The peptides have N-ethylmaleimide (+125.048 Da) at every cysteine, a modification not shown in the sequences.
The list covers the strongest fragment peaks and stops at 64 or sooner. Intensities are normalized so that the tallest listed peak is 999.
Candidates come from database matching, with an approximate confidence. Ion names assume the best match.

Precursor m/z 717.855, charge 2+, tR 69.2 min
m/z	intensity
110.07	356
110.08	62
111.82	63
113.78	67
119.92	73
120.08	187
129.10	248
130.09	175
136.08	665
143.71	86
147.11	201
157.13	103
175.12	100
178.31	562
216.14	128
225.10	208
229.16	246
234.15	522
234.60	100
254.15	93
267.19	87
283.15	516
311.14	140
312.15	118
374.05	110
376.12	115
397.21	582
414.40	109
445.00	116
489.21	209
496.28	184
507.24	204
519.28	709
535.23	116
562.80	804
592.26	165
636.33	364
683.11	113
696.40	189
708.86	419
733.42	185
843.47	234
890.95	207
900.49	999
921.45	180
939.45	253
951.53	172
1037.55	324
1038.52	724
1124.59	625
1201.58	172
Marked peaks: 147.11 (y1); 234.15 (y2); 397.21 (y3); 496.28 (y4); 696.40 (y6); 843.47 (y7); 900.49 (y8); 1037.55 (y9); 519.28 (y9 2+); 1124.59 (y10); 562.80 (y10 2+); 636.33 (y11 2+); 311.14 (b2); 535.23 (b4); 592.26 (b5); 939.45 (b8); 1038.52 (b9); 1201.58 (b10); 129.10 (y1-H2O); 130.09 (y1-NH3); 216.14 (y2-H2O); 921.45 (b8-H2O); 283.15 (a2); 507.24 (a4); 708.86 (parent-H2O 2+); 225.10 (internal-SH); 110.07 (imm. H); 120.08 (imm. F); 136.08 (imm. Y)
Interpretation: YFSHGFSLVYSK
Match confidence: confident
Alternative assignments: none
Modifications: none
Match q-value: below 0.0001
Cleavage: one end was not made by the enzyme

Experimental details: Species in the dataset: Yarrowia lipolytica and Rhodotorula toruloides. Sample conditions: strain: IFO0880; material: cells; method: label-free data-dependent acquisition, Orbitrap Fusion Lumos. The peptides come from proteins digested with trypsin. Precursor fragmentation: HCD.